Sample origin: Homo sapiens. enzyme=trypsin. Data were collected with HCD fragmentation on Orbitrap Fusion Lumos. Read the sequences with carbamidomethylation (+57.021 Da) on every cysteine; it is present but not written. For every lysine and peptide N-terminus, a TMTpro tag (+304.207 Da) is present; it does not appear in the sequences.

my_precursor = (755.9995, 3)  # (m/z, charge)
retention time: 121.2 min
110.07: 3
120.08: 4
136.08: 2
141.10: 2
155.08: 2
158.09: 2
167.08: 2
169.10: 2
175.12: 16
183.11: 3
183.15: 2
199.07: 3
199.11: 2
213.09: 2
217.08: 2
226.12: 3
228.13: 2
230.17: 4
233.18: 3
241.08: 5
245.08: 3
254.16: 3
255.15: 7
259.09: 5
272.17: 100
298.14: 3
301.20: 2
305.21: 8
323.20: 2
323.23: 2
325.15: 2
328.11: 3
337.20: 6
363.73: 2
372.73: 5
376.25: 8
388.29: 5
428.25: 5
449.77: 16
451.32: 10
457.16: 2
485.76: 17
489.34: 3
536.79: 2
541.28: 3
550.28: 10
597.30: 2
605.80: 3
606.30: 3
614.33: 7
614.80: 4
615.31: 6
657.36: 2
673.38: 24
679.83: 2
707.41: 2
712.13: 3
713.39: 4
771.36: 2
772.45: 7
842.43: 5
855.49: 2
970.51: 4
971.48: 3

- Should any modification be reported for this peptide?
  Yes, the peptide carries phosphorylation on S3 and phosphorylation on T6.

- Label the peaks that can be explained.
  y(1) +R 175.12, y(2) +P 272.17, y(5) +QVD 614.33, y(6) +V 713.39, y(7) +E 842.43, y(8) +E 971.48, b(1) +A 376.25, b(2) +L 489.34, b(4) +S[+79.9663]D 771.36, y(1)-NH3 158.09, y(2)-H2O 254.16, y(2)-NH3 255.15, y(5)-NH3 597.30, b(4)-H3PO4 673.38, b(5)-H3PO4 772.45, internal DP 213.09, internal DE-CO 217.08, internal VQ 228.13, internal EE-H2O 241.08, internal DE 245.08, internal EE 259.09, intact tag 305.21

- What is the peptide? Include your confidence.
  ALS[+79.9663]DVT[+79.9663]DEEEVQVDPR
Match probability: 0.99

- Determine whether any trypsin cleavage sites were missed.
  None.

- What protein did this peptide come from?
  Mitogen-activated protein kinase 6 (MAPK6, Q16659), residues 384 to 399.

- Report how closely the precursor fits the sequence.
  A theoretical m/z of 755.9998 puts the error at -0.4 ppm.